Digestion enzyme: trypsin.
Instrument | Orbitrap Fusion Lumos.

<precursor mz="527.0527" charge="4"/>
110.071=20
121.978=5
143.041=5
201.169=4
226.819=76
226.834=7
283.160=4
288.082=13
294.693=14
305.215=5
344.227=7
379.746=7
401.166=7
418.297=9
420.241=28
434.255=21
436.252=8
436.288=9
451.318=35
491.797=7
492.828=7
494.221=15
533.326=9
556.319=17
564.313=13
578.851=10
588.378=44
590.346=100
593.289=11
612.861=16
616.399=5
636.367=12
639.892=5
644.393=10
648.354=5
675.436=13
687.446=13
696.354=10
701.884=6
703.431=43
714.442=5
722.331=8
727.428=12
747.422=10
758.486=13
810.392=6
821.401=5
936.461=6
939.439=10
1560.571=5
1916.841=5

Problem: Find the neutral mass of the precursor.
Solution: 2104.182 Da, calculated as (m/z − 1.00728) × 4.

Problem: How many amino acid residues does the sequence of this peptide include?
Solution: 14 residues long.

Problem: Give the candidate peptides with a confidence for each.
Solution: [TMTpro]-DIGIMDGDLLAVHK[TMTpro] - very strong, 99%

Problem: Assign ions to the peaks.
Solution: {"y1 +K[TMTpro]": 451.32, "y2 +H": 588.38, "y2 2+": 294.69, "y3 +V": 687.45, "y3 2+": 344.23, "y4 +A": 758.49, "y4 2+": 379.75, "y5 2+ +L": 436.29, "y6 2+ +L": 492.83, "y8 2+ +GD": 578.85, "y9 2+ +D": 636.37, "y10 2+ +M": 701.88, "b1 +[TMTpro]-D": 420.24, "b2 +I": 533.33, "b3 +G": 590.35, "b4 +I": 703.43, "a4": 675.44, "internal DGD": 288.08, "internal DGDL": 401.17, "immonium H": 110.07, "tag ion": 305.22}

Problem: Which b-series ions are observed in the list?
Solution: b1, b2, b3 and b4.

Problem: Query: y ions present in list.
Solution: y1, y2, y3, y4, y5, y6, y8, y9 and y10.

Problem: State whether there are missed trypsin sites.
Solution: None.